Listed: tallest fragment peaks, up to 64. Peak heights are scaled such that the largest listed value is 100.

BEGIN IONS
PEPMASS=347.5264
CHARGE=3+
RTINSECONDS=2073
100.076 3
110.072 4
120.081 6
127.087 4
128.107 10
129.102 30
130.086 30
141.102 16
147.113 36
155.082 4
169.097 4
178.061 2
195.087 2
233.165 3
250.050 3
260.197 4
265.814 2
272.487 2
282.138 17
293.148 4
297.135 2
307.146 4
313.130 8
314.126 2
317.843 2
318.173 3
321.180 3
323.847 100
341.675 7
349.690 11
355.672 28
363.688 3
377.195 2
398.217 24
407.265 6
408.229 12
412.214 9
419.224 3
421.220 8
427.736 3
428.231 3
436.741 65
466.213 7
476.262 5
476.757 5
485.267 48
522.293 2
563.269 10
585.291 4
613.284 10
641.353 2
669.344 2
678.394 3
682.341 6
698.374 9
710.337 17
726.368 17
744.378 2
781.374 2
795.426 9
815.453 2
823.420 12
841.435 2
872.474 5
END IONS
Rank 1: APGHRDFIK (0.99)
PTMs: none | Formula: C47H73N15O12 | Calculated monoisotopic mass: 1039.5563 Da | Intensity explained: 63% | Bond coverage: 8 of 8 | Measured neutral mass: 1039.557 Da | Residues the ladder does not order: none
Peak labels: 110.07 [immonium H] | 120.08 [immonium F] | 129.10 [y1-H2O] | 130.09 [y1-NH3] | 141.10 [a2] | 147.11 [y1] | 169.10 [b2] | 260.20 [y2] | 272.49 [y6+++] | 323.85 [y8+++] | 407.27 [y3] | 408.23 [y6++] | 427.74 [y7-H2O++] | 428.23 [y7-NH3++] | 436.74 [y7++] | 466.21 [internal GHRD] | 476.26 [y8-H2O++] | 476.76 [y8-NH3++] | 485.27 [y8++] | 522.29 [y4] | 563.27 [internal PGHRD] | 678.39 [y5] | 710.34 [internal PGHRDF] | 781.37 [b7] | 815.45 [y6] | 872.47 [y7]

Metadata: The sample was taken from Homo sapiens. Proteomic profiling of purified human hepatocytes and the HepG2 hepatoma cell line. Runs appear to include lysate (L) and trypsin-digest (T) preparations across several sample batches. Recorded for this sample: method: Q Exactive, LC-MS/MS. Fragmentation technique: HCD.